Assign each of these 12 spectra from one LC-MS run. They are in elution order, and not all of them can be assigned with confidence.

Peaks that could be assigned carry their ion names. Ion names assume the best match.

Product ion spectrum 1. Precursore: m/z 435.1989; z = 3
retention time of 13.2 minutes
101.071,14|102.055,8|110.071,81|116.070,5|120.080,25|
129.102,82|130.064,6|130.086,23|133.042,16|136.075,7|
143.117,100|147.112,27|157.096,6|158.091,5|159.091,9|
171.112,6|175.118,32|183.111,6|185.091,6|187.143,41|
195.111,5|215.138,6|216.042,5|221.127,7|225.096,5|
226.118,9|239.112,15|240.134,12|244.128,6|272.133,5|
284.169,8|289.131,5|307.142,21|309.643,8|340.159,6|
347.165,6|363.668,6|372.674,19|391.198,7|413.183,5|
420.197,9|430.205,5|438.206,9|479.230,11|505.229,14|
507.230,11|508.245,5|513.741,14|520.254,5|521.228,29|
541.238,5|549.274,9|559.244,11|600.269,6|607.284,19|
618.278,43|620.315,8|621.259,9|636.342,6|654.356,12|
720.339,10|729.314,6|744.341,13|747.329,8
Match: unknown

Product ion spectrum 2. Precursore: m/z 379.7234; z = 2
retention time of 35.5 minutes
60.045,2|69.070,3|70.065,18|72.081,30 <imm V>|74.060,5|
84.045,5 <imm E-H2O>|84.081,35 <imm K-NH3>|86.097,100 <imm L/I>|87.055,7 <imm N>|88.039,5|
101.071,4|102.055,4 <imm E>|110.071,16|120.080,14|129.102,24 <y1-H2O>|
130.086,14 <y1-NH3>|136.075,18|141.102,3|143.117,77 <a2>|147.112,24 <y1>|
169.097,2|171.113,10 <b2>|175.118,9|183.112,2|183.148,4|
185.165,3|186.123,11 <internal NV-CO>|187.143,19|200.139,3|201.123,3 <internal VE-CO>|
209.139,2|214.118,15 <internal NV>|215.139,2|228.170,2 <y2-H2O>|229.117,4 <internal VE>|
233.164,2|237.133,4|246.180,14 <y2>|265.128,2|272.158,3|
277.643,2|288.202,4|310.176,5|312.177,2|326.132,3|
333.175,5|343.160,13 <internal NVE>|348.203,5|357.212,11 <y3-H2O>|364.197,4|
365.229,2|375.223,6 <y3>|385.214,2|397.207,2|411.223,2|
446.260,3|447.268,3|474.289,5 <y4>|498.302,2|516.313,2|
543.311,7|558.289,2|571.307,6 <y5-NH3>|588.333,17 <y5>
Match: GLNVEVK
Match probability: 0.90
Other possibilities: none
Precursor error: -1.5 ppm
Explained intensity: 68%
Bond coverage: 5 of 6

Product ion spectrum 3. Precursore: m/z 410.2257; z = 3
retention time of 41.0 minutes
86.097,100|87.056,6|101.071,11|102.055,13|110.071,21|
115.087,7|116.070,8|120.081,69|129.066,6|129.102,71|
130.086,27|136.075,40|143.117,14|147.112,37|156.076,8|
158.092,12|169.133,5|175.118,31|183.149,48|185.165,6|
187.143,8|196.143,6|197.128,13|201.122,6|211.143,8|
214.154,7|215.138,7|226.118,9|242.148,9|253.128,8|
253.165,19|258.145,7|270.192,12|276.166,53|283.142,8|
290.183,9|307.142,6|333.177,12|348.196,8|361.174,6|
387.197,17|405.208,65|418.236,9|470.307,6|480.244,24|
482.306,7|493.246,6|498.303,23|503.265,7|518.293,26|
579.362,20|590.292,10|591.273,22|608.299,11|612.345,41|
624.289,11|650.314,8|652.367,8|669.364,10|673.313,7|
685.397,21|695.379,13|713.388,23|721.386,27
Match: no reliable match

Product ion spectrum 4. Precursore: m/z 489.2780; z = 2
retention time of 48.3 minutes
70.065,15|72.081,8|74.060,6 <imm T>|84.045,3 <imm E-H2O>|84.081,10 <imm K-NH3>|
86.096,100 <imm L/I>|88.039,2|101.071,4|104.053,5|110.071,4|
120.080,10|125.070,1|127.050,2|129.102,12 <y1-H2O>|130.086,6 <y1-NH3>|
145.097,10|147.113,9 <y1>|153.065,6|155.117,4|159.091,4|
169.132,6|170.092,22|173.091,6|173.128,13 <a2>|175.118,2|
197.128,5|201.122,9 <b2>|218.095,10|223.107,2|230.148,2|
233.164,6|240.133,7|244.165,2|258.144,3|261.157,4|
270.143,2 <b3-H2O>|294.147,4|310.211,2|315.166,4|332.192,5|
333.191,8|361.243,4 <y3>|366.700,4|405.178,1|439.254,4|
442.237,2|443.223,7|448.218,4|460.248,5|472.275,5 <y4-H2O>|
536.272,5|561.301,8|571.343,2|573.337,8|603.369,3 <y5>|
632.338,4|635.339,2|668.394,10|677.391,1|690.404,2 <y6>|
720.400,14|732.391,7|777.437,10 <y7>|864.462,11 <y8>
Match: LSSSIETLK
Match probability: 0.95
Other possibilities: none
Precursor error: -2.7 ppm
Explained intensity: 44%
Bond coverage: 6 of 8

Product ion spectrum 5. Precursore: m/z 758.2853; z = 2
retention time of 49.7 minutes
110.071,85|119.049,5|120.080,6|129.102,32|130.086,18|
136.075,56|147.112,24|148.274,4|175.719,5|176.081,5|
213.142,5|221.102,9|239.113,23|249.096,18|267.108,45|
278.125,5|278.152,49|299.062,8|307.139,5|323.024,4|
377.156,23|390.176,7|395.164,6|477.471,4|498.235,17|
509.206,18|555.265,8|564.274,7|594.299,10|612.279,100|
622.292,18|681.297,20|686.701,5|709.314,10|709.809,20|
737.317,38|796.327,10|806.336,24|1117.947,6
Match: not identified

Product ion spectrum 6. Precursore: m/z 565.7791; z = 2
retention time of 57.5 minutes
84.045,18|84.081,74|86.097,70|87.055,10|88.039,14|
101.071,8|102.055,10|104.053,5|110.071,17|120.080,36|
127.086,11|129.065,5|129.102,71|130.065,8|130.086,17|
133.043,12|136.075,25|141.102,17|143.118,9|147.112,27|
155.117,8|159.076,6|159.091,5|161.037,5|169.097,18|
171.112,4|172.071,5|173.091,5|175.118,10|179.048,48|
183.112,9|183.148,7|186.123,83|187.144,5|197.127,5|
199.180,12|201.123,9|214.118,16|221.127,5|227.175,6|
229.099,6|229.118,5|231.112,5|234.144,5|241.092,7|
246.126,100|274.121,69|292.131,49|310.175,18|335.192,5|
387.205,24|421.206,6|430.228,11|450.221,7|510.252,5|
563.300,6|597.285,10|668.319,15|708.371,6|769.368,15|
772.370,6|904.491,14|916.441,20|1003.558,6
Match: no peptide assigned

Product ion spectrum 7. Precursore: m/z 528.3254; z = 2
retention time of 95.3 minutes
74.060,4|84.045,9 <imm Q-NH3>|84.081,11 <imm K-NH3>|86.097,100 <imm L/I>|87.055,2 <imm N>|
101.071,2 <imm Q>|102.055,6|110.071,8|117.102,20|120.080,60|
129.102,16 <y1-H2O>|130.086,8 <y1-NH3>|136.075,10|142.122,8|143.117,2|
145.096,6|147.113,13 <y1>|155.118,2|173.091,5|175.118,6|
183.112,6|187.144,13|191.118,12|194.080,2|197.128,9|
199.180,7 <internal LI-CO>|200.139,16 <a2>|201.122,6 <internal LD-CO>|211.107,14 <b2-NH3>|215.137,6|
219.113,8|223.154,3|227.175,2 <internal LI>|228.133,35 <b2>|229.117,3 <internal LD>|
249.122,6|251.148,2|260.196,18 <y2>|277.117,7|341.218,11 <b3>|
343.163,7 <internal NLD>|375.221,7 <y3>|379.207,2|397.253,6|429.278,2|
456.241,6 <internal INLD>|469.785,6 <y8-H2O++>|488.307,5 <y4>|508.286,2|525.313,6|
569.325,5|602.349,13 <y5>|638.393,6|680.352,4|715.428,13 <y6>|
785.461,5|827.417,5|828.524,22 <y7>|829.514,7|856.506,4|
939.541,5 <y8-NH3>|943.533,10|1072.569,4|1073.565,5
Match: VQLINLDLK
Match probability: 0.99
Other possibilities: none
Precursor error: -2.3 ppm
Explained intensity: 55%
Bond coverage: 7 of 8

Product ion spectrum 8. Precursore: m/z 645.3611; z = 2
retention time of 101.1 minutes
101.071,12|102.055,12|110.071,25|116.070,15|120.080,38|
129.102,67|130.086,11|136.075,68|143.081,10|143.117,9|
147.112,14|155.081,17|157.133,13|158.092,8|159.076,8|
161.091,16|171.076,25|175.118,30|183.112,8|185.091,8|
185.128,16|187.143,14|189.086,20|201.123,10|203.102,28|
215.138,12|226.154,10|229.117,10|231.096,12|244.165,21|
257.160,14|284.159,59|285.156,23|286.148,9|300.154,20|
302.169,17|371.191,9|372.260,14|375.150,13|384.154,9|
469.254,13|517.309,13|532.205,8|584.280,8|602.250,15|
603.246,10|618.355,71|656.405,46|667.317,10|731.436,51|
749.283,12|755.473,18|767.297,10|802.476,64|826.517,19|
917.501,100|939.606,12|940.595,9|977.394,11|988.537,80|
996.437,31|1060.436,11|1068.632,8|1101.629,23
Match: not identified

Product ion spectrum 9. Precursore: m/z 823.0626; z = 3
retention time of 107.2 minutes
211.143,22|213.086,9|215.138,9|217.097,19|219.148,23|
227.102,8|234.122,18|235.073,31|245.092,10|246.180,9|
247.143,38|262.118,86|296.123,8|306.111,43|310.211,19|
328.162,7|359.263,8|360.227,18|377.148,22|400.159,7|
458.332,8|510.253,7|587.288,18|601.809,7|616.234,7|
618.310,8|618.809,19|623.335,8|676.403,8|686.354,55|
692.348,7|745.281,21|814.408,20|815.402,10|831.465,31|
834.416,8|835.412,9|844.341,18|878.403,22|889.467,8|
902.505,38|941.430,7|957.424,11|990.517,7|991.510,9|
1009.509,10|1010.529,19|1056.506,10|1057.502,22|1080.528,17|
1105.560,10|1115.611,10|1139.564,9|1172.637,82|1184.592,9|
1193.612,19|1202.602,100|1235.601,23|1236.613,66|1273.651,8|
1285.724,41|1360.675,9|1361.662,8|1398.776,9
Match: unidentified
Part of the spectrum fits: VFIIGGGVAGLSAVGTAR, 2+, precursor 822.97. Ions: b2 247.143, b3 360.227, y9 831.465, y10 902.505, y13 1115.611, y14 1172.637, y15 1285.724

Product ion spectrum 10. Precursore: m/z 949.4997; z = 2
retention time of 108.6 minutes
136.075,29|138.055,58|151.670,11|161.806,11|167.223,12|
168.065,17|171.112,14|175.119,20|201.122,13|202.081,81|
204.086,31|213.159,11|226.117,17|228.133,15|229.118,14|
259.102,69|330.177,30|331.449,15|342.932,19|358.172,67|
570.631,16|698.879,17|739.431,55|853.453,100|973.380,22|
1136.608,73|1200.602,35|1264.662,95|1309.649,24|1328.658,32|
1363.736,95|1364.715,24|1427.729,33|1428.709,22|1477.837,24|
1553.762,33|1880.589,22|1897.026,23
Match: no confident match

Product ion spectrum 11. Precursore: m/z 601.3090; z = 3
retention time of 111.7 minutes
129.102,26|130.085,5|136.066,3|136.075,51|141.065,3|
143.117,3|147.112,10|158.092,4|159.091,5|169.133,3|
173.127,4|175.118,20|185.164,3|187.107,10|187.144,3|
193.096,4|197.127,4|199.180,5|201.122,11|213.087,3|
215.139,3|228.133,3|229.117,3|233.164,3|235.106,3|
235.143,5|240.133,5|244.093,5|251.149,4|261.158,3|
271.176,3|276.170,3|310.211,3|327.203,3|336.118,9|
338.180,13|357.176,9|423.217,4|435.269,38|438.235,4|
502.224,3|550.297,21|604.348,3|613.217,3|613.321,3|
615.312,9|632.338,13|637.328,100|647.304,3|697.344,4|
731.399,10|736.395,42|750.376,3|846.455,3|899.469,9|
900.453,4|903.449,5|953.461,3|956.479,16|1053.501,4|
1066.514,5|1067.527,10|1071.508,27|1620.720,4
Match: unknown

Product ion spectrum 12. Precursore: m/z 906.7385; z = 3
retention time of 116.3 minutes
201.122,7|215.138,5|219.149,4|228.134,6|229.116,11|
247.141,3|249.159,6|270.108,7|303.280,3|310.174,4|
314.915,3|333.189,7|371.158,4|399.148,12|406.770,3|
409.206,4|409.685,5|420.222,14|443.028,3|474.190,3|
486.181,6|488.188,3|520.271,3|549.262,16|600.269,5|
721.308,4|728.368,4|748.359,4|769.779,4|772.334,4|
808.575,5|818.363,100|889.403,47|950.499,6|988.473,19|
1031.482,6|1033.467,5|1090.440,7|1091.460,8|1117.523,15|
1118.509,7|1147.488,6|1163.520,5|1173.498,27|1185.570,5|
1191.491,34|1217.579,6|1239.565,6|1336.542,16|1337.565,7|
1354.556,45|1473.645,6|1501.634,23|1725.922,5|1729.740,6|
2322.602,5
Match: unassigned

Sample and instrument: The sample is from Mytilus edulis. Protein digestion was performed with trypsin. Spectrometer: Q Exactive.